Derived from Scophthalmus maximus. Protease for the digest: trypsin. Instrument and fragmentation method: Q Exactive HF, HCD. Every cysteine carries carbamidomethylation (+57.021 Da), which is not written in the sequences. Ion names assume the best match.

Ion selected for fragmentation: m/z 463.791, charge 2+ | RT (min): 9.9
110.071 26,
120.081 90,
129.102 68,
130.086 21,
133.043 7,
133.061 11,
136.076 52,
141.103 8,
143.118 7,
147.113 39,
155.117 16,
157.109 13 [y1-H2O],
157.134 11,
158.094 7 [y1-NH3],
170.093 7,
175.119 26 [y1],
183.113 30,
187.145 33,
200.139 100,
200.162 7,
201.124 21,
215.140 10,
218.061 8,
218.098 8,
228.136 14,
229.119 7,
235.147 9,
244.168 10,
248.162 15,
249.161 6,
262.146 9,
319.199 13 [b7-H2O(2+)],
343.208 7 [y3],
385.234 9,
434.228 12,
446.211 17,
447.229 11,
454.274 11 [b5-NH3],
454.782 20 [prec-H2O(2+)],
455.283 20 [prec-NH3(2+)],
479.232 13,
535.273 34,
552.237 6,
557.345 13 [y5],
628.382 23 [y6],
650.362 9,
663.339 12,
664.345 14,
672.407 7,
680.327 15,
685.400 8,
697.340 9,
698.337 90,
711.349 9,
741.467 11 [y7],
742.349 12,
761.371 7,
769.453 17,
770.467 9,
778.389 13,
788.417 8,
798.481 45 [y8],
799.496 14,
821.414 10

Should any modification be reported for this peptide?
No, there is none to report.

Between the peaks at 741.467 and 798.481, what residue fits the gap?
Difference 57.014, in line with glycine (G) (residue mass 57.021).

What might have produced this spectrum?
KGLATIAPR (0.99)